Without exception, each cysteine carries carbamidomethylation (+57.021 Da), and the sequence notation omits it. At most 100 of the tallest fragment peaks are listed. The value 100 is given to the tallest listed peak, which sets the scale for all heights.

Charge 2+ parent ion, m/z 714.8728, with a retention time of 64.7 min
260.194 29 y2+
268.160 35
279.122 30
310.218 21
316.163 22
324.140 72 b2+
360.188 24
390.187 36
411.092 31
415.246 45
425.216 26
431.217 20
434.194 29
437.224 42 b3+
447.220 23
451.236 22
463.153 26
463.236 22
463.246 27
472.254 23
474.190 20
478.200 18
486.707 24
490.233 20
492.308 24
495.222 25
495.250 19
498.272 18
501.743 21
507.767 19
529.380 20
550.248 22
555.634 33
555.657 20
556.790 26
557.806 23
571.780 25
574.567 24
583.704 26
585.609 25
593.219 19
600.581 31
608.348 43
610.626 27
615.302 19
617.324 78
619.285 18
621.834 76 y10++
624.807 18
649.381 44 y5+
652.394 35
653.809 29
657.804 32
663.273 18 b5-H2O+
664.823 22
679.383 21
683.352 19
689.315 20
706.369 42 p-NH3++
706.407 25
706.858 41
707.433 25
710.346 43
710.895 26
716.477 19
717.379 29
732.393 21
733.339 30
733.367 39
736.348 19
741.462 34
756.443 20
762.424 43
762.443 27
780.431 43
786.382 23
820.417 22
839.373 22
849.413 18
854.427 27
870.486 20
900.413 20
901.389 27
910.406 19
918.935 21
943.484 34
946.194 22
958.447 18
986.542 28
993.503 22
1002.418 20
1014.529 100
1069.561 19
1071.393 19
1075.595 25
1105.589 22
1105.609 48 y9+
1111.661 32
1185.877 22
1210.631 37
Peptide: WHLDEVFLELK
Confidence in the match: 0.90
Mass error: -9.7 ppm | Observed mass: 1427.731 Da | Order not shown by the fragments: D4-V6, F7-E9, L10-K11

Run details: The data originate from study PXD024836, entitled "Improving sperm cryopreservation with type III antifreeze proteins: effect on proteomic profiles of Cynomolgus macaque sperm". Sample conditions: organism: Macaca fascicularis; material: sperm. The protein sample was treated with trypsin for digestion. Spectrometer: timsTOF Pro.